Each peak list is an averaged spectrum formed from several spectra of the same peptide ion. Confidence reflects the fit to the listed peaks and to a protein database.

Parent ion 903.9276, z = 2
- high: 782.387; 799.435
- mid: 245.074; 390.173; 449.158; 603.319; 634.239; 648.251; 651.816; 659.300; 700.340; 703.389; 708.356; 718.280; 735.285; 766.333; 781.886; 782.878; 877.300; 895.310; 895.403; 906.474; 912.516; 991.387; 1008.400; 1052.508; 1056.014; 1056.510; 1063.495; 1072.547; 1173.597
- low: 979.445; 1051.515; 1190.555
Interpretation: DEFGGQTC[Carbamidomethyl]LPVWELR
Probability correct: 0.99
Alternatives: none
Modified residues: carbamidomethylation on C8; Molecular formula: C80H119N21O25S; Order not fixed by the main ion series: D1-E2, G5-Q6, P10-V11, W12-R15
Peak assignments: 603.319 y4 | 799.435 y6 | 912.516 y7 | 1072.547 y8 | 1173.597 y9 | 708.356 y12++ | 781.886 y13++ | 245.074 b2 | 449.158 b4 | 634.239 b6 | 735.285 b7 | 895.310 b8 | 1008.400 b9 | 877.300 b8-H2O | 991.387 b9-NH3 | 895.403 precursor-NH3++ | 390.173 internal-FGGQ | 782.387 y13++ M+1 | 782.878 y13++ M+2

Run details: This sample is of Zea mays origin. The fragments were produced by CID.